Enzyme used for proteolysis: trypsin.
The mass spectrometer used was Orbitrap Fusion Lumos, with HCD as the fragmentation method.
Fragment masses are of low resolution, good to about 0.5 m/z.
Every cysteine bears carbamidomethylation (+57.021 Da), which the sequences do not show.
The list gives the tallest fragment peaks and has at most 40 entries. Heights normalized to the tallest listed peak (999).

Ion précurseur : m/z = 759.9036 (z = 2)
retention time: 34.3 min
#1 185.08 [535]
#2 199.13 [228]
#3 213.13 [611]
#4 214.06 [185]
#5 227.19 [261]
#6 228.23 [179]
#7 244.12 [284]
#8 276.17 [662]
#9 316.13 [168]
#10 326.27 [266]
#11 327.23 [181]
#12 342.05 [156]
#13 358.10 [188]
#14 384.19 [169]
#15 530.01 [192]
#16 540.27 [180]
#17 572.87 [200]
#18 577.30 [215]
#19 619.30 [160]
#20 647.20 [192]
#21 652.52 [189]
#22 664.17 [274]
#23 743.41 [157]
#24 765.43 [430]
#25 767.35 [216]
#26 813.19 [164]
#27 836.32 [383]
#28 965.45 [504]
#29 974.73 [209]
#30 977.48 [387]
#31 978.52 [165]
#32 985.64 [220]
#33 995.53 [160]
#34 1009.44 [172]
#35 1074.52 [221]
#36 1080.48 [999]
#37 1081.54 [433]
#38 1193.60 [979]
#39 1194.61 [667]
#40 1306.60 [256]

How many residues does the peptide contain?
Peptide length = 14 residues.

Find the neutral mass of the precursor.
The expression (m/z − 1.00728) × 2 evaluates to 1517.793 Da.

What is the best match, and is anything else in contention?
VLILDEATSSVDTR
Posterior probability: 99%

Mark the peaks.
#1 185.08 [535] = a2
#2 199.13 [228] = n/a
#3 213.13 [611] = b2
#4 214.06 [185] = n/a
#5 227.19 [261] = n/a
#6 228.23 [179] = n/a
#7 244.12 [284] = n/a
#8 276.17 [662] = y2
#9 316.13 [168] = n/a
#10 326.27 [266] = b3
#11 327.23 [181] = n/a
#12 342.05 [156] = n/a
#13 358.10 [188] = n/a
#14 384.19 [169] = n/a
#15 530.01 [192] = n/a
#16 540.27 [180] = n/a
#17 572.87 [200] = n/a
#18 577.30 [215] = y5
#19 619.30 [160] = n/a
#20 647.20 [192] = n/a
#21 652.52 [189] = n/a
#22 664.17 [274] = n/a
#23 743.41 [157] = n/a
#24 765.43 [430] = y7
#25 767.35 [216] = n/a
#26 813.19 [164] = n/a
#27 836.32 [383] = y8
#28 965.45 [504] = y9
#29 974.73 [209] = n/a
#30 977.48 [387] = n/a
#31 978.52 [165] = n/a
#32 985.64 [220] = n/a
#33 995.53 [160] = n/a
#34 1009.44 [172] = n/a
#35 1074.52 [221] = n/a
#36 1080.48 [999] = y10
#37 1081.54 [433] = y10 M+1
#38 1193.60 [979] = y11
#39 1194.61 [667] = y11 M+1
#40 1306.60 [256] = y12

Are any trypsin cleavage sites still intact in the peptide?
Zero.

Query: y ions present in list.
y2, y5, y7, y8, y9, y10, y11 and y12.

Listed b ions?
b2 and b3.